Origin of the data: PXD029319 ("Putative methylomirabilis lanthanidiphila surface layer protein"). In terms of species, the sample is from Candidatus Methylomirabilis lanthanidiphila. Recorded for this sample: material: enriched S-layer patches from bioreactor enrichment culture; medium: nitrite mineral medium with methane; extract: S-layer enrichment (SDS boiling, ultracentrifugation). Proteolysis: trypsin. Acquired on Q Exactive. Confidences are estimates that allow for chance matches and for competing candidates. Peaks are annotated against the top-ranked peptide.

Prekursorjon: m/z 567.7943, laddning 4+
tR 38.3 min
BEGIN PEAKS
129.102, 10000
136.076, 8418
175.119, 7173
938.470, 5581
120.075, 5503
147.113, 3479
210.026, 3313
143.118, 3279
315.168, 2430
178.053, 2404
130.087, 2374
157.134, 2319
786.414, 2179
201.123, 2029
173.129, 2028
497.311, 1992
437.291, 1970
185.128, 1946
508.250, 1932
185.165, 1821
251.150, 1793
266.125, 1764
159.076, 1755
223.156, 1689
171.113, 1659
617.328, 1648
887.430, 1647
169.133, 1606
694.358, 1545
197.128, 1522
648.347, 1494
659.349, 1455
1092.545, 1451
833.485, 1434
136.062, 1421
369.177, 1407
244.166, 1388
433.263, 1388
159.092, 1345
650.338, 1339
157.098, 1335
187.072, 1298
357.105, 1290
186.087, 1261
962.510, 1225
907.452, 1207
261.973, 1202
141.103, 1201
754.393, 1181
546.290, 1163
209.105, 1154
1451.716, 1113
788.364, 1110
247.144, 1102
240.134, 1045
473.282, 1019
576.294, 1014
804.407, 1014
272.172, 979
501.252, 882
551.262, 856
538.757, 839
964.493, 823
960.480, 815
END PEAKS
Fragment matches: 147.113 y1 | 546.290 y5 | 617.328 y6 | 754.393 y7 | 266.125 b3 | 551.262 b6 | 650.338 b7 | 129.102 y1-H2O | 130.087 y1-NH3 | 369.177 y7-NH3++ | 804.407 b9-H2O
Putative IDs:
#1 AGHADVVATHATAALQHAEAAQK [good]
Chemical formula: C96H154N32O32
Calculated monoisotopic mass: 2267.1407 Da
Precursor error: +3.3 ppm
Explained intensity: 20%
Source protein: Metal-binding protein SmbP (smbP_2, A0A564ZH07)
Position in protein: 46-68
Species: Candidatus Methylomirabilis
Stretches of unproven order: A1-H3, A4-V6, A8-Q16, E19-Q22